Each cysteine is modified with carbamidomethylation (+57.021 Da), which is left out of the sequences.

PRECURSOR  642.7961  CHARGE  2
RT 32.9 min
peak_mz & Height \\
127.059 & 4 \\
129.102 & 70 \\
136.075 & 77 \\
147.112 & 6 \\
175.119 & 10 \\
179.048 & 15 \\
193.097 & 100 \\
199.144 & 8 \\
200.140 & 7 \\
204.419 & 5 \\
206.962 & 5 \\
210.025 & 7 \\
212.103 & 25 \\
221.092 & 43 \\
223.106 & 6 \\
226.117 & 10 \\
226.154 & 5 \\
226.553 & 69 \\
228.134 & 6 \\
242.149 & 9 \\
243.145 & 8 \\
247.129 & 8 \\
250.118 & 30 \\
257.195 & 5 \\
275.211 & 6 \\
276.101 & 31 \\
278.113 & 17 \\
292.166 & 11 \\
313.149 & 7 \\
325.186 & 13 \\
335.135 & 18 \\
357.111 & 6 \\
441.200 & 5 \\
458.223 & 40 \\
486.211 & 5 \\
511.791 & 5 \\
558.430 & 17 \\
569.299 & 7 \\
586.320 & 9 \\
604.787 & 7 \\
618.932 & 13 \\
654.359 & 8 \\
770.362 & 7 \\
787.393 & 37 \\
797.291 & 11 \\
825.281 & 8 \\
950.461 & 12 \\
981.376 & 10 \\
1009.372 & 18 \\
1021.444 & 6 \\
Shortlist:
  GYNYSNKPNLD (very strong)
Mods: none
Calculated monoisotopic mass: 1283.5782 Da
Backbone bonds with an ion: 6 of 10
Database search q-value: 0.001
Measured neutral mass: 1283.578 Da
Cleavage: one end was not made by the enzyme
Residues whose order the peaks leave open: G1-Y2, S5-N6, P8-N9, L10-D11
Peak assignments: 136.08 [imm Y], 193.10 [a2], 200.14 [internal NL-28], 212.10 [internal PN], 221.09 [b2], 226.15 [internal KP], 228.13 [internal NL], 243.15 [internal NK], 247.13 [y2], 250.12 [internal YN-28], 278.11 [internal YN], 325.19 [internal PNL], 335.14 [b3], 441.20 [y4-17], 458.22 [y4], 569.30 [y5-17], 586.32 [y5], 770.36 [y7-17], 787.39 [y7], 950.46 [y8], 1021.44 [b9-17]

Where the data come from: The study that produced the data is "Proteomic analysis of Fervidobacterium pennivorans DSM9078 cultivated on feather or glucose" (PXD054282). This sample is of Fervidobacterium pennivorans DSM 9078 origin. Sample conditions: strain: DSM 9078; genome: CP003260. Protein cleavage by trypsin. The mass spectrometer used for acquisition was Orbitrap Exploris 480.